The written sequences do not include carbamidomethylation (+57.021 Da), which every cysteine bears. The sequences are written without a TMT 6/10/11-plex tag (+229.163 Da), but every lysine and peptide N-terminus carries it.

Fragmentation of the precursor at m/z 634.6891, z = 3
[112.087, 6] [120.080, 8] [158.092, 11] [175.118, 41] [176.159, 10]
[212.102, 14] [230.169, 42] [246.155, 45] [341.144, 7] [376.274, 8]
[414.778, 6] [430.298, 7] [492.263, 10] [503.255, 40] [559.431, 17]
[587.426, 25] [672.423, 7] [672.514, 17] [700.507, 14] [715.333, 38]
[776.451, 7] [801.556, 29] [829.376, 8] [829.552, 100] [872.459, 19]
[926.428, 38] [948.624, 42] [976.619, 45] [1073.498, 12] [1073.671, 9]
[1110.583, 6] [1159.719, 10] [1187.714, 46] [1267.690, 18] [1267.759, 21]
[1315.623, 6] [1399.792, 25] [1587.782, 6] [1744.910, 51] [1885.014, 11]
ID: KIEFPNPDQEAR
Posterior probability: 99%
Other possibilities: none close
PTMs: only the fixed ones
Formula: C79[13C]8H138N20[15N]2O25
Theoretical neutral mass: 1901.0413 Da
Error: +2.2 ppm
Share of listed intensity explained: 79%
Bonds covered: 9 of 11
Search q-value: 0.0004
Protein: AAA+ ATPase domain-containing protein (NEMVEDRAFT_v1g244951, A7SFP4)
Organism: Nematostella vectensis
Order taken from the database: P7-D8, Q9-E10
Fragment matches: Imm-R-NH3 (112.087), Imm-F (120.080), y1-NH3 (158.092), y1 (175.118), internal PN (212.102), whole tag (230.169), y2 (246.155), internal PDQ (341.144), y4 (503.255), a1 (559.431), b1 (587.426), a2 (672.514), b2 (700.507), y6 (715.333), a3 (801.556), y7 (829.376), b3 (829.552), y8 (926.428), a4 (948.624), b4 (976.619), y9 (1073.498), b5 (1073.671), a6 (1159.719), b6 (1187.714), y11 (1315.623), b8 (1399.792)

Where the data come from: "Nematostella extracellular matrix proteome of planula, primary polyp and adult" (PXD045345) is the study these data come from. The sample was sourced from Nematostella vectensis. Sample details: material: decellularized mesoglea (extracellular matrix). The protease used was trypsin. Data acquired on Q Exactive.